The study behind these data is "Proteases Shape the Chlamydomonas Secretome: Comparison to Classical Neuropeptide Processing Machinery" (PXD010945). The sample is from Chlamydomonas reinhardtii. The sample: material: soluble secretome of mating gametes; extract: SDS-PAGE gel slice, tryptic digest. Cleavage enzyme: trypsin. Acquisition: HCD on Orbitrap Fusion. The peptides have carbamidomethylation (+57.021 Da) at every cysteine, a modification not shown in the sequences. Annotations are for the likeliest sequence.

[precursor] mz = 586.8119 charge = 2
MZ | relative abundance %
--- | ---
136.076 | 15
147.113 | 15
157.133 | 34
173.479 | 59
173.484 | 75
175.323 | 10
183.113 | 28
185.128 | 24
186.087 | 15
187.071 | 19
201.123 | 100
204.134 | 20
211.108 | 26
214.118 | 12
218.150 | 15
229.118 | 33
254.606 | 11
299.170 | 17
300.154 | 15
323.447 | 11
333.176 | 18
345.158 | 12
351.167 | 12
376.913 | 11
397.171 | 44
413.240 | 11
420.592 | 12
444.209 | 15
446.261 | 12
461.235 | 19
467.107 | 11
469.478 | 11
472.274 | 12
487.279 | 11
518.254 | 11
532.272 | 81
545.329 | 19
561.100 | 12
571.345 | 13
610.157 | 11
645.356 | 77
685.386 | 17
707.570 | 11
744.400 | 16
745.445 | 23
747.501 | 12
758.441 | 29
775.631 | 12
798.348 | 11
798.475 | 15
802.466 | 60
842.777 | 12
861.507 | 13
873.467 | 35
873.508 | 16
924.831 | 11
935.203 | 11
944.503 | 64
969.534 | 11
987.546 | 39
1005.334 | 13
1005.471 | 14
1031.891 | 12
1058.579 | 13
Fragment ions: y1 147.113; AD internal 187.071; a2 201.123; y2 204.134; b2-H2O 211.108; b2 229.118; b3 300.154; y3 333.176; b4-H2O 397.171; ADII internal 413.240; y4-NH3 444.209; y4 461.235; y5 532.272; y6 645.356; y7 758.441; y8 873.467; y9 944.503
Candidates:
1) EVADIIAQEGK (confident)
Modifications: none; Precursor error: +0.7 ppm; Matched intensity: 43%; Cleavages seen: 9 of 10; Measured neutral mass: 1171.609 Da
Likely also present: IANAGTVVVEAK, charge 2, m/z 586.34; its peaks: b2 185.128; y2 218.150; b3 299.170; y4 446.261; y5 545.329; y7 745.445; y8 802.466; y9 873.508; y10 987.546; y11 1058.579